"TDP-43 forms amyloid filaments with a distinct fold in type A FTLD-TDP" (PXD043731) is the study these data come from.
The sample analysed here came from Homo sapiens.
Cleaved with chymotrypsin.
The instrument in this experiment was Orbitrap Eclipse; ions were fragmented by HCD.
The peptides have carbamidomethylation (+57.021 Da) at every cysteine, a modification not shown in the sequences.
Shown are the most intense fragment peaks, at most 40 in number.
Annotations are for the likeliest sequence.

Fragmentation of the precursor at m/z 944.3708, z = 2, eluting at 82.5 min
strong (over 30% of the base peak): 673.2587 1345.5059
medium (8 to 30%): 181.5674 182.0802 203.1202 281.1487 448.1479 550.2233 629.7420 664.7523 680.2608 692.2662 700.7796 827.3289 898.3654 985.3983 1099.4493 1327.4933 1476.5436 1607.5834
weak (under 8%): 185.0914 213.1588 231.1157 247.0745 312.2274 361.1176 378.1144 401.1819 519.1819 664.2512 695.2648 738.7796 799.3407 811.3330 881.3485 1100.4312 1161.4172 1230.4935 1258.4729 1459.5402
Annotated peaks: 673.2587 -> b13++ | 1345.5059 -> b13 | 1476.5436 -> b14 | 898.3654 -> b8 | 827.3289 -> b7 | 281.1487 -> y2 | 1607.5834 -> b15 | 985.3983 -> b9 | 550.2233 -> b11++ | 203.1202 -> int. MV-CO | 1099.4493 -> b11 | 182.0802 -> y1 | 680.2608 -> b6 | 664.7523 -> b13-H2O++ M+1 | 1327.4933 -> b13-H2O | 738.7796 -> b14++ | 361.1176 -> int. GGMD | 664.2512 -> b13-H2O++ | 247.0745 -> int. MD | 378.1144 -> int. MDM | 231.1157 -> int. MV | 185.0914 -> b2
Possible identities:
- SPDNEHFASGGMDMMVY (confident, 99%)
Formula: C79H114N20O28S3
Calculated monoisotopic mass: 1886.7274 Da
Precursor error: -0.2 ppm
Intensity explained: 69%
Bond coverage: 10 of 16
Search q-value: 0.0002
Order taken from the database: S1-P2, D3-H6, M12-D13